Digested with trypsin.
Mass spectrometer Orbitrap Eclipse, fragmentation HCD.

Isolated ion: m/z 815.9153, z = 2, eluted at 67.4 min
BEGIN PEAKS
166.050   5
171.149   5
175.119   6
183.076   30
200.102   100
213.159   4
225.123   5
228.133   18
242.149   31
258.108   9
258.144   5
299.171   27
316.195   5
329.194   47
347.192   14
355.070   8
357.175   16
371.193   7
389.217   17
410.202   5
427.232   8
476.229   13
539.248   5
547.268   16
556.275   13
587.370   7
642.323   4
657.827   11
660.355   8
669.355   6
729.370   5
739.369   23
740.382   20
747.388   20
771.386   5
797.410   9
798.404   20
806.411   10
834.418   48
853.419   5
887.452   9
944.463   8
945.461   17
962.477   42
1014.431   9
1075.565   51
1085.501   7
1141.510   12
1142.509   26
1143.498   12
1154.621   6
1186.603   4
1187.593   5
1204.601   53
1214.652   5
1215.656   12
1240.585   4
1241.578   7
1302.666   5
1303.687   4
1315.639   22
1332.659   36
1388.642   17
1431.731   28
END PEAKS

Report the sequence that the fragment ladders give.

The precursor sits at m/z 815.9153 with charge 2+, so the neutral mass is 1629.816 Da.

The y series is read from the C-terminus and starts from water plus a proton (19.018):
y? 347.192: +328.174 = residues not identified by this step
y? 476.229: +129.037 = E
y? 547.268: +71.039 = A
y? 660.355: +113.087 = L/I
y? 747.388: +87.033 = S
y? 834.418: +87.030 = S
y? 962.477: +128.059 = Q
y? 1075.565: +113.088 = L/I
y? 1204.601: +129.036 = E
y? 1332.659: +128.058 = Q
y? 1431.731: +99.072 = V
Last y ion to whole peptide (MH+): 199.09 = a gap that fits A + Q (order open)

The b-ion series, read from the N-terminus, with a start of 1.007 (one proton):
b2 200.102: +199.095 = a gap that fits A + Q (order open)
b3 299.171: +99.069 = V
b4 427.232: +128.061 = Q
b5 556.275: +129.043 = E
b6 669.355: +113.080 = L/I
b7 797.410: +128.055 = Q

Result: [199.095]VQELQSSLAE[328.174], incomplete where a mass is shown. Each L may be isoleucine.

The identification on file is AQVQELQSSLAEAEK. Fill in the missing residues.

199.095: AQ, 199.096 by calculation
328.174: AEK, 328.175 by calculation
Peptide mass: 1629.821 Da (calculated).

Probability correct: 99%
Annotation: 183.076 -> b2-NH3 | 200.102 -> b2 | 228.133 -> int. QV | 258.108 -> int. QE | 258.144 -> y2-H2O | 299.171 -> b3 | 347.192 -> y3 | 357.175 -> int. VQE | 371.193 -> int. QEL | 410.202 -> b4-NH3 | 427.232 -> b4 | 476.229 -> y4 | 539.248 -> b5-NH3 | 547.268 -> y5 | 556.275 -> b5 | 657.827 -> y12-H2O 2+ | 660.355 -> y6 | 669.355 -> b6 | 729.370 -> y7-H2O | 747.388 -> y7 | 771.386 -> y14-H2O 2+ | 797.410 -> b7 | 834.418 -> y8 | 944.463 -> y9-H2O | 962.477 -> y9 | 1075.565 -> y10 | 1186.603 -> y11-H2O | 1204.601 -> y11 | 1315.639 -> y12-NH3 | 1332.659 -> y12 | 1431.731 -> y13
Another precursor seems to contribute: IQFVGAC[Carbamidomethyl]NPPTDPGR/2 at m/z 814.89, with 175.119 -> y1 | 242.149 -> b2 | 329.194 -> y3 | 389.217 -> b3 | 642.323 -> y6 | 739.369 -> y7 | 853.419 -> y8 | 1141.510 -> y11